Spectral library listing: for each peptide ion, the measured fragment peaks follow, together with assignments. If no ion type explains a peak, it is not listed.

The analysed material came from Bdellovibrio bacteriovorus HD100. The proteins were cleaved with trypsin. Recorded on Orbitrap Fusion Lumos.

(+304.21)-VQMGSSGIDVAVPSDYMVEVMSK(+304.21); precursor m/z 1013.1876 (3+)
(229.118, 6) ID internal
(282.108, 8) PSD-H2O internal
(286.140, 17) GID internal
(300.119, 36) PSD internal
(305.216, 6) whole tag
(373.173, 16) SGID internal
(404.283, 28) b1
(451.321, 54) y1
(463.182, 32) PSDY internal
(532.341, 40) b2
(538.352, 96) y2
(594.223, 32) PSDYM internal
(663.381, 41) b3
(669.393, 100) y3
(693.291, 23) PSDYMV internal
(720.404, 31) b4
(768.461, 50) y4
(789.423, 9) b5-H2O
(807.436, 43) b5
(876.458, 5) b6-H2O
(879.493, 6) y5-H2O
(894.471, 22) b6
(897.503, 45) y5
(951.490, 59) b7
(996.573, 27) y6
(1036.580, 8) a8
(1064.574, 25) b8
(1127.614, 14) y7
(1179.599, 60) b9
(1278.667, 25) b10
(1349.706, 60) b11
(1420.779, 5) a12
(1448.774, 60) b12
(1589.788, 53) y11
Chance of being right: 99%

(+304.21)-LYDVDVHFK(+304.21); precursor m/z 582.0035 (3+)
(110.071, 15) immonium H
(305.214, 16) whole tag
(368.228, 10) y3^2
(418.299, 7) b1
(451.319, 100) y1
(598.388, 26) y2
(696.388, 19) b3
(910.485, 29) b5
(949.544, 2) y5
(1009.550, 6) b6
Chance of being right: 99%

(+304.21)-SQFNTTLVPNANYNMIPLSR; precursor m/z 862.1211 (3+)
(120.080, 9) immonium F
(175.118, 4) y1
(212.102, 11) PN internal
(262.118, 6) FN internal
(278.112, 3) NY internal
(283.139, 11) PNA internal
(305.214, 3) whole tag
(392.246, 8) b1
(397.181, 7) PNAN internal
(472.286, 67) y4
(502.294, 3) b2-H2O
(520.304, 40) b2
(560.246, 5) PNANY internal
(585.369, 12) y5
(639.381, 5) a3
(667.373, 37) b3
(674.284, 5) PNANYN internal
(686.835, 3) y12-NH3^2
(695.350, 5) y12^2
(716.412, 9) y6
(781.415, 24) b4
(830.453, 16) y7
(864.448, 6) b5-H2O
(882.461, 12) b5
(965.498, 34) b6-H2O
(983.510, 29) b6
(993.516, 12) y8
(1068.592, 5) a7
(1078.582, 11) b7-H2O
(1096.594, 25) b7
(1107.560, 13) y9
(1178.594, 10) y10
(1195.662, 23) b8
(1292.634, 8) y11
(1372.672, 9) y12-NH3
(1389.690, 100) y12
(1488.750, 5) y13
(1489.762, 6) y13 M+1
Chance of being right: 99%

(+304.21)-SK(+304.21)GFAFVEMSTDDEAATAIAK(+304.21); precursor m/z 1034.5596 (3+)
(305.214, 21) whole tag
(451.318, 80) y1
(514.827, 14) b4^2
(522.356, 95) y2
(550.341, 34) b5^2
(623.873, 72) b6^2
(635.440, 58) y3
(673.409, 55) b7^2
(706.477, 43) y4
(737.928, 100) b8^2
(803.452, 46) b9^2
(807.522, 51) y5
(837.953, 13) b10-H2O^2
(846.967, 23) b10^2
(878.562, 35) y6
(949.600, 23) y7
(955.001, 28) b12^2
(1012.520, 34) b13^2
(1013.016, 45) b13^2 M+1
(1028.878, 12) parent-NH3^3
(1077.040, 59) b14^2
(1112.549, 40) b15^2
(1148.077, 12) b16^2
(1148.575, 21) b16^2 M+1
(1189.591, 14) b17-H2O^2
(1225.617, 16) b18-NH3^2
(1246.739, 13) b6
Chance of being right: 99%

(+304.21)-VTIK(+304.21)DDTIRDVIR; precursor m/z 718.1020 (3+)
(305.214, 8) whole tag
(376.287, 6) a1
(387.270, 48) y3
(404.282, 15) b1
(436.768, 50) y7^2
(485.272, 6) y4-NH3
(494.282, 30) y8^2
(502.298, 10) y4
(505.330, 4) b2
(583.376, 9) b5^2
(618.414, 5) b3
(640.887, 11) b6^2
(691.414, 4) b7^2
(712.099, 40) parent-H2O^3
(712.428, 100) parent-NH3^3
(854.522, 4) y7-H2O
(855.507, 8) y7-NH3
(866.500, 5) y12-NH3^2
(872.531, 23) y7
(875.009, 17) y12^2
(883.518, 30) b10^2
(1165.743, 12) b5
(1280.765, 12) b6
Chance of being right: 99%